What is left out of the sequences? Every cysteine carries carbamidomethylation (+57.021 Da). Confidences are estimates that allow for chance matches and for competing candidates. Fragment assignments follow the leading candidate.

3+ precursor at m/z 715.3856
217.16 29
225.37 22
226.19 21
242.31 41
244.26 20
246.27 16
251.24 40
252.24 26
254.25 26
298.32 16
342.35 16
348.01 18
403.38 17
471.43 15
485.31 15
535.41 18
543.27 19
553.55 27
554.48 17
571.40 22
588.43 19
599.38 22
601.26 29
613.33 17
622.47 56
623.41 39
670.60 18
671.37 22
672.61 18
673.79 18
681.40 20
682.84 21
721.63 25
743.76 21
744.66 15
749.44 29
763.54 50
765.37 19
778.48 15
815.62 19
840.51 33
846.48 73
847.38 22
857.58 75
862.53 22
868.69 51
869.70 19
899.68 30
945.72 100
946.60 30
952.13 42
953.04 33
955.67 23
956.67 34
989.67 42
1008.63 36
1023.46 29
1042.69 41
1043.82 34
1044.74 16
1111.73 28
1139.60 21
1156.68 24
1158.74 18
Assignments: 242.31 [b2], 535.41 [y4], 571.40 [b5], 622.47 [y5], 721.63 [y6], 840.51 [b8-NH3], 857.58 [b8], 868.69 [y7], 869.70 [y7 M+1], 952.13 [y17++], 955.67 [y8], 1008.63 [y18++], 1042.69 [y9], 1043.82 [y9 M+1], 1156.68 [y10]
What it could be:
1. KLVETTANMNSSFVSFLKK | 99%
Modifications: none
Formula: C96H158N24O29S
Error: +0.1 ppm
Bonds covered: 11 of 18
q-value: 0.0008
Order taken from the database: V3-T5, T6-N8, F16-K19

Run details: Sampled organism(s): Gallus gallus. The protein sample was treated with trypsin for digestion. What were the spectra measured on? LTQ Orbitrap Velos. Low-resolution MS/MS; allow 0.5 m/z on fragment masses.